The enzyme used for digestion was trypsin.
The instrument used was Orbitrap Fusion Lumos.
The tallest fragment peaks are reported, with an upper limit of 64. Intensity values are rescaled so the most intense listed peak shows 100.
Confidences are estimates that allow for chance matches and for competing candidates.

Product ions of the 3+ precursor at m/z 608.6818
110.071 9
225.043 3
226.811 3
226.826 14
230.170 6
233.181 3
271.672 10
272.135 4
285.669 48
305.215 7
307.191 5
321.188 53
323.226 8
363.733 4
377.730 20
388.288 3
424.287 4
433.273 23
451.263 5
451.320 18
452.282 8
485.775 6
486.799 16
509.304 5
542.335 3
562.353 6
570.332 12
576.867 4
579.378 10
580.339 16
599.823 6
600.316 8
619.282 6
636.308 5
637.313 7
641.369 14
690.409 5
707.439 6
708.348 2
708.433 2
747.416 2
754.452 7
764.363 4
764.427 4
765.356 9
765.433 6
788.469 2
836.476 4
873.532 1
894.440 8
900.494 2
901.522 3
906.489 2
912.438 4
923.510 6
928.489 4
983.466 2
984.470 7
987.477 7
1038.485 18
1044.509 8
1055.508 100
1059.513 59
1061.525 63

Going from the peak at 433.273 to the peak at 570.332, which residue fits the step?
It works out to 137.059, which fits histidine (H) (residue mass 137.059).

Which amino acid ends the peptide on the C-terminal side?
Lysine, written K.

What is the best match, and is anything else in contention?
[+304.2071]-QHALFSEQQK[+304.2071]
ID confidence: very strong
Runners-up: -

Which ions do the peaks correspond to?
y1 451.32, y2 579.38, y3 707.44, y4 836.48, y5 923.51, b1 433.27, b2 570.33, b2(2+) 285.67, b3 641.37, b3(2+) 321.19, b4 754.45, b4(2+) 377.73, b5 901.52, b5(2+) 451.26, y2-NH3 562.35, y3-NH3 690.41, y5-NH3 906.49, b6-H2O(2+) 485.78, a2 542.34, a5 873.53, Imm-H 110.07, whole tag 305.22

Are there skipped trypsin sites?
Missed cleavages: none.

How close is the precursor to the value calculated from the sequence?
Compared with the calculated m/z (608.6802), the error amounts to +2.7 ppm.